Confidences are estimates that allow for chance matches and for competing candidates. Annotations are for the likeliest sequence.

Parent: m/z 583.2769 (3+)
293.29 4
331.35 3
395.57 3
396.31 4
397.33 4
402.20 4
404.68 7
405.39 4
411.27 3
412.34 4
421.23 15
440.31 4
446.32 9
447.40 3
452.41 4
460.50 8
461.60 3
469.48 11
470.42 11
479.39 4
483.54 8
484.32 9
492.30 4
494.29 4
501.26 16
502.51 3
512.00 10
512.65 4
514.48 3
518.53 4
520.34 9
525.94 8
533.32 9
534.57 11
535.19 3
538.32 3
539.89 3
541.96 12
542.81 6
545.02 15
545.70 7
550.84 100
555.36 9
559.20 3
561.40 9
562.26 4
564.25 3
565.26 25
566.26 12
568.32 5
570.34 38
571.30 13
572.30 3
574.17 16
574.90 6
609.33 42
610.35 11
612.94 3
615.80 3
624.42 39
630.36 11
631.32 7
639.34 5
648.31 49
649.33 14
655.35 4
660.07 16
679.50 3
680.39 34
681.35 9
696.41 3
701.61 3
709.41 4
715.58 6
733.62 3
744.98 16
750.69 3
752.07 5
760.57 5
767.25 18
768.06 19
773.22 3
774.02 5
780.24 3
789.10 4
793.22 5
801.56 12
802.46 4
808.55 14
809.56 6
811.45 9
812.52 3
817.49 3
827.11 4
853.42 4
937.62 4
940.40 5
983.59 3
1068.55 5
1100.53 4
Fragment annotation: 331.35 [y3], 446.32 [y4], 447.40 [y4 iso1], 469.48 [y8^2], 484.32 [b5-NH3], 501.26 [b5], 525.94 [b9-H2O^2], 541.96 [y9-H2O^2], 550.84 [y9^2], 561.40 [b10-H2O^2], 570.34 [b10^2], 609.33 [y5], 610.35 [y5 iso1], 624.42 [y10^2], 630.36 [b6-H2O], 648.31 [b6], 649.33 [b6 iso1], 660.07 [y11^2], 680.39 [y6], 681.35 [y6 iso1], 744.98 [b13^2], 767.25 [y13^2], 801.56 [b14^2], 808.55 [y7], 809.56 [y7 iso1], 811.45 [b7], 812.52 [b7 iso1], 940.40 [b8], 1068.55 [b9], 1100.53 [y9]
Possible peptides: {"VDSQAFYEQAYDALK": "99%"}
Formula: C79H114N18O27 | Share of listed intensity explained: 57% | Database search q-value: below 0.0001 | Observed mass: 1746.809 Da | Order not shown by the fragments: V1-D2, S3-Q4

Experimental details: Organisms in this study: Bathymodiolus thermophilus and Bathymodiolus azoricus. Conditions of this sample: material: gill tissue. Digestion protease: trypsin. Low-resolution MS/MS; allow 0.5 m/z on fragment masses.